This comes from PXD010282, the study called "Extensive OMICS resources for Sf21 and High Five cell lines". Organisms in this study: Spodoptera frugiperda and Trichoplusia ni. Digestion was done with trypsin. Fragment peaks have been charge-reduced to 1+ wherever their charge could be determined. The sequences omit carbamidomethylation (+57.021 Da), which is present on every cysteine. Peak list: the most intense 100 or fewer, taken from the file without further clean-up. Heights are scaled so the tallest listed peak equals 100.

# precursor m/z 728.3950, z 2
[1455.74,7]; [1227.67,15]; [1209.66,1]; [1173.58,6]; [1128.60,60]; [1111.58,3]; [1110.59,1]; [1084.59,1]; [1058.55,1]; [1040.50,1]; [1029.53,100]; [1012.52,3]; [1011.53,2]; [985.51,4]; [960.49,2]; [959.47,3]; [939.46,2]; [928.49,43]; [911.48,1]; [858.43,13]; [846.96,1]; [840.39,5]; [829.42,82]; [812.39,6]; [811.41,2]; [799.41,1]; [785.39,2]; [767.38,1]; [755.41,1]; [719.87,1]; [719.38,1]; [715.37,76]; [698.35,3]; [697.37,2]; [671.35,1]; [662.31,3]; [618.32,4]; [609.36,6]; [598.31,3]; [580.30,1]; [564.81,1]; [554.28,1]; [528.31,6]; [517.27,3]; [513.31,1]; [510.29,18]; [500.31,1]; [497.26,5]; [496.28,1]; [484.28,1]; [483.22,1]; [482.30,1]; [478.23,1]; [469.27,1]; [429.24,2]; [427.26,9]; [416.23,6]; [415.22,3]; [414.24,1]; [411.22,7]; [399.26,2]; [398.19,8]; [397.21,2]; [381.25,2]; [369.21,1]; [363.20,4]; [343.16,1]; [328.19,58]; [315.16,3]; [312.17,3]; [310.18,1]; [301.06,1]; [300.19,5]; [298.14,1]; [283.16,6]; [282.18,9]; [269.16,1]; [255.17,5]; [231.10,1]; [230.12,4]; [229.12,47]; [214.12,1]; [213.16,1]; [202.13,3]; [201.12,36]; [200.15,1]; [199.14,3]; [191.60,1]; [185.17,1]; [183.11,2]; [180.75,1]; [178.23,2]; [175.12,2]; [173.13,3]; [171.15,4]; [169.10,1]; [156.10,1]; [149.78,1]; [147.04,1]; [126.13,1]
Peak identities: 175.12 = y1+ | 416.23 = y4+ | 517.27 = y5+ | 618.32 = y6+ | 715.37 = y7+ | 829.42 = y8+ | 415.22 = y8++ | 928.49 = y9+ | 1029.53 = y10+ | 1128.60 = y11+ | 564.81 = y11++ | 1227.67 = y12+ | 229.12 = b2+ | 328.19 = b3+ | 427.26 = b4+ | 528.31 = b5+ | 312.17 = y3-NH3+ | 697.37 = y7-H2O+ | 698.35 = y7-NH3+ | 811.41 = y8-H2O+ | 812.39 = y8-NH3+ | 1011.53 = y10-H2O+ | 1012.52 = y10-NH3+ | 1110.59 = y11-H2O+ | 1111.58 = y11-NH3+ | 1209.66 = y12-H2O+ | 310.18 = b3-H2O+ | 510.29 = b5-H2O+ | 609.36 = b6-H2O+ | 201.12 = a2+ | 300.19 = a3+ | 399.26 = a4+ | 500.31 = a5+ | 171.15 = VV-CO internal | 185.17 = IV-CO internal | 199.14 = VV internal | 213.16 = IV internal | 214.12 = VN internal | 315.16 = TVN internal | 343.16 = TSPG internal | 414.24 = VTVN internal | 200.15 = VV internal isotope | 202.13 = a2+ isotope | 230.12 = b2+ isotope
Peptide: DIVVTVNPTTSPGR (confident, 99%)
Chemical formula: C62H106N18O22 | Calculated mass: 1454.7729 Da | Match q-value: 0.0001 | From protein: Flavin reductase (NADPH) (LOC113504959, A0A7E5WRL5)